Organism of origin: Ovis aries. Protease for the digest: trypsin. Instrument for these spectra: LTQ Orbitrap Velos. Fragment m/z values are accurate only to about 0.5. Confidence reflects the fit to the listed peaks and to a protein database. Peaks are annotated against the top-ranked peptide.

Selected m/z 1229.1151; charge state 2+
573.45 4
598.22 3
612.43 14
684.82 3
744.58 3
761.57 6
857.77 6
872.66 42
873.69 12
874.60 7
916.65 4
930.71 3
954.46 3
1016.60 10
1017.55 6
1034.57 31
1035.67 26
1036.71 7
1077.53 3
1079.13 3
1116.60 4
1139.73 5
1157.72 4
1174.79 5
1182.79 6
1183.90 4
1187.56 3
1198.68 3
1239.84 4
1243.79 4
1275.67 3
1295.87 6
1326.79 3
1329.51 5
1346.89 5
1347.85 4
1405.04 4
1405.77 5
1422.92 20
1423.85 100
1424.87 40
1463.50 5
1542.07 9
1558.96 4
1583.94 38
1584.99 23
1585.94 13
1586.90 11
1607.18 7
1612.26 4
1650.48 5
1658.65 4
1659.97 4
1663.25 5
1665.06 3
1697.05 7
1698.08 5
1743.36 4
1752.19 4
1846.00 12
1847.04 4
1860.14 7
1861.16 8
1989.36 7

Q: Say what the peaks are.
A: 612.43 is y5 | 872.66 is y7 +PY | 1035.67 is y8 +Y | 1182.79 is y9 +F | 1239.84 is y10 +G | 1326.79 is y11 +S | 1423.85 is y12 +P | 1583.94 is y13 +C[Carbamidomethyl] | 1697.05 is y14 +L | 1860.14 is y15 +Y | 930.71 is y15++ | 761.57 is b7 | 874.60 is b8 +L | 1034.57 is b9 +C[Carbamidomethyl] | 1275.67 is b12 +PSG | 1422.92 is b13 +F | 1585.94 is b14 +Y | 1846.00 is b16 +PY | 744.58 is b7-NH3 | 1016.60 is b9-H2O | 1405.77 is b13-NH3 | 1665.06 is b15-H2O | 873.69 is y7 isotope | 1036.71 is y8 isotope | 1183.90 is y9 isotope | 1424.87 is y12 isotope | 1584.99 is y13 isotope | 1586.90 is b14 isotope | 1698.08 is y14 isotope | 1847.04 is b16 isotope | 1861.16 is y15 isotope

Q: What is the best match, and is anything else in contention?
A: AGQVLEYLC[Carbamidomethyl]PSGFYPYPVQIR [high]